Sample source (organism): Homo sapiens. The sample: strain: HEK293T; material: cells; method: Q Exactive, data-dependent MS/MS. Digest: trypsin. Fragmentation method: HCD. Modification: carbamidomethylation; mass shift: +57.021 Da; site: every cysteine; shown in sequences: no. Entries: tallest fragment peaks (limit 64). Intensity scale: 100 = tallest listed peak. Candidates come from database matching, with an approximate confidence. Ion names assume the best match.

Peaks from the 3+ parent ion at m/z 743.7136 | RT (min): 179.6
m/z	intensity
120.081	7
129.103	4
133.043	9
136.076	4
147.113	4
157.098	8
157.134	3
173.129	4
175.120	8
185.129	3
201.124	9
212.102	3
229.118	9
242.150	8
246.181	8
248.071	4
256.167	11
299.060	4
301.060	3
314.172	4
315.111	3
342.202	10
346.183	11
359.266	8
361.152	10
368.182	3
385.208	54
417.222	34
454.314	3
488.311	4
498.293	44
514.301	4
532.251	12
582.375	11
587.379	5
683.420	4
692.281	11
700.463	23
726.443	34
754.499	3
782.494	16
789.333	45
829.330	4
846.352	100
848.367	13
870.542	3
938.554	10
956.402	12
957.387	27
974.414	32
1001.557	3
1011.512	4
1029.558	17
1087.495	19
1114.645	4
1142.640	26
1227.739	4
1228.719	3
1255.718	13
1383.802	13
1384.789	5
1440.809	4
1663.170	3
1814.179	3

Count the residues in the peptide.
A total of 20 residues.

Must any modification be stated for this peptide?
No reportable modification.

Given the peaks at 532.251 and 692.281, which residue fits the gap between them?
Taking the difference yields 160.030, in agreement with cysteine (C) with carbamidomethylation, residue mass 160.031.

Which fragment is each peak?
175.120,y1 +R
346.183,y3 +GN
417.222,y4 +A
532.251,y5 +D
692.281,y6 +C
789.333,y7 +P
846.352,y8 +G
974.414,y9 +Q
1087.495,y10 +L
454.314,b4
582.375,b5 +Q
683.420,b6 +T
782.494,b7 +V
1029.558,b9 +SC
1142.640,b10 +L
1255.718,b11 +L
1383.802,b12 +Q
1440.809,b13 +G
829.330,y8-NH3
956.402,y9-H2O
957.387,y9-NH3
754.499,a7
1001.557,a9
1114.645,a10
157.134,int. AI-CO
173.129,int. TV-CO
185.129,int. AI
201.124,int. TV
242.150,int. IQ
248.071,int. SC
315.111,int. GPC
361.152,int. SCL
133.043,imm C(cam)

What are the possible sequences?
LRAIQTVSCLLQGPCDAGNR
Assignment confidence: high, 99%
Next best: none found

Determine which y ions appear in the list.
y1, y3, y4, y5, y6, y7, y8, y9 and y10.

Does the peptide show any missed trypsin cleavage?
The number of missed sites is 1: after R2.